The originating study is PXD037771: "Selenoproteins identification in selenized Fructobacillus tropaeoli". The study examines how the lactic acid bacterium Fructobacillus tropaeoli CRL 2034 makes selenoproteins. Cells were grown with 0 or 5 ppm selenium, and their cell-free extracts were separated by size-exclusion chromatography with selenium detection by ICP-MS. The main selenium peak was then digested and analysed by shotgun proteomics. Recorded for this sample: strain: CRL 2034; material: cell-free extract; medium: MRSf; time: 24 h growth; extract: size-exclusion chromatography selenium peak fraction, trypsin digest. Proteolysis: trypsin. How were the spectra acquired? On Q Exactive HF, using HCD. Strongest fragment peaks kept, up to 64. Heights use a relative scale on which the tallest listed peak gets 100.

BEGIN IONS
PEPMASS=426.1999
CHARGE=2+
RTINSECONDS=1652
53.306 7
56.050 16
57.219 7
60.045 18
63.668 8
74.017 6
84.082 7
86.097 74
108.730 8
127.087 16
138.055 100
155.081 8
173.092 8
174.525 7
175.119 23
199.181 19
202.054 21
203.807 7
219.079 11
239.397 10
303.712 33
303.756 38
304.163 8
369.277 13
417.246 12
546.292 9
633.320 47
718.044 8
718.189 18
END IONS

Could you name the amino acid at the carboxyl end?
It is arginine (R).

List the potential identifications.
AM[+15.9949]SELER
Match confidence: 0.99

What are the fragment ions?
Imm-S 60.05, Imm-L/I 86.10, b(2)-CH4SO 155.08, y(1) 175.12, b(2) 219.08, y(2) 304.16, y(3) 417.25, y(4) 546.29, y(5) 633.32

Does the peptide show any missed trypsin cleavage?
No, none.

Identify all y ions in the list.
y1, y2, y3, y4 and y5.